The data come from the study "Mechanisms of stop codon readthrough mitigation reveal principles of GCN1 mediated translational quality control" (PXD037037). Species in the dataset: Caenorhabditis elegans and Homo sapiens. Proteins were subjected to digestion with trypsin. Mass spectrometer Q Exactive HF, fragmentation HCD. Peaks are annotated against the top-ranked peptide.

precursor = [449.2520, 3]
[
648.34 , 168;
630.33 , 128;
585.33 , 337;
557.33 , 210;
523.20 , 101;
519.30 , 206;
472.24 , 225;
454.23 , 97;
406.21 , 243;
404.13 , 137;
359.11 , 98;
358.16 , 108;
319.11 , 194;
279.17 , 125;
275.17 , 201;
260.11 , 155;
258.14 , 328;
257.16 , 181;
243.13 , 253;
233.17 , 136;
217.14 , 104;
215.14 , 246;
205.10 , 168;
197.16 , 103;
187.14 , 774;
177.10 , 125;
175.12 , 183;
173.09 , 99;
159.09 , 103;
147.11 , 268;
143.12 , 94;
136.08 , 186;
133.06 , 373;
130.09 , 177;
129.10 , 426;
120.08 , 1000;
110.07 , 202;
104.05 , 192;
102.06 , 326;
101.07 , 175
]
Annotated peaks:
- 147.11: y1 +K
- 275.17: y2 +Q
- 406.21: y3 +M
- 519.30: y4 +L
- 648.34: y5 +E
- 472.24: b4
- 585.33: b5 +I
- 129.10: y1-H2O
- 130.09: y1-NH3
- 257.16: y2-H2O
- 258.14: y2-NH3
- 630.33: y5-H2O
- 454.23: b4-H2O
- 557.33: a5
- 358.16: int. DEI
- 101.07: imm(Q)
- 102.06: imm(E)
- 104.05: imm(M)
ID: KVDEILELMQK - 0.99
Elemental formula: C59H104N14O19S; Monoisotopic mass: 1344.7323 Da; Precursor error: +1.4 ppm; Matched intensity: 45%; Cleavages seen: 7 of 10; From protein: Probable dynactin subunit 2 (dnc-2, Q09248); Order not fixed by the main ion series: K1-E4